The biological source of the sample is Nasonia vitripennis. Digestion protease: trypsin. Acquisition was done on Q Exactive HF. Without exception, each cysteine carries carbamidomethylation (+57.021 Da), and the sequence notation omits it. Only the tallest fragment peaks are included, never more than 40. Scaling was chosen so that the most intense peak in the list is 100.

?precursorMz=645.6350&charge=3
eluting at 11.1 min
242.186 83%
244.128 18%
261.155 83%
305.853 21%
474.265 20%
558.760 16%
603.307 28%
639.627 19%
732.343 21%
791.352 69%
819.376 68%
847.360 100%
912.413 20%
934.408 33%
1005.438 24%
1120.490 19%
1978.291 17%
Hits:
* LKTDDKNDADSEENVNK [99%]
Elemental formula: C77H127N23O35
Monoisotopic mass: 1933.8865 Da
Matched intensity: 78%
Bond coverage: 8 of 16
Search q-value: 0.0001
Residues the ladder does not order: L1-K2, T3-D8, N14-V15, N16-K17
Fragment annotation: y2 (261.155), y4 (474.265), y5 (603.307), y6 (732.343), y7 (819.376), y8 (934.408), y9 (1005.438), y15^2 (847.360), b2 (242.186), b10^2 (558.760), y2-NH3 (244.128), parent-H2O^3 (639.627)